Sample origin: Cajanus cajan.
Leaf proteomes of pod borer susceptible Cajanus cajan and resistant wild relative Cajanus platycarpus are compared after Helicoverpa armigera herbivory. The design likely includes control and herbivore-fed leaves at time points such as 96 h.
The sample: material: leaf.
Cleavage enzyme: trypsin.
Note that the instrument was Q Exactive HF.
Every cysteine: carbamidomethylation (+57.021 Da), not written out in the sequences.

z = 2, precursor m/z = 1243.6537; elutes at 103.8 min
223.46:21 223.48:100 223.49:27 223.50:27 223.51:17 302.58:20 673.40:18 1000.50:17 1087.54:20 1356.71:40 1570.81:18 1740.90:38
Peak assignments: 1356.71 (y13) | 1740.90 (y17) | 1087.54 (y10) | 1570.81 (y15) | 673.40 (y6) | 1000.50 (y9)
Assignment: GKDAFNLGLVDGLVSPDDLVNTAR [90%]
Chemical formula: C108H176N30O37
Monoisotopic mass: 2485.2813 Da
Explained intensity: 41%
Bond coverage: 6 of 23
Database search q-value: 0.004
Protein: Glyoxysomal fatty acid beta-oxidation multifunctional protein MFP-a (KK1_004404, A0A151STI5)
Residues: 169-192
Organism: Cajanus cajan
Precursor neutral mass: 2485.293 Da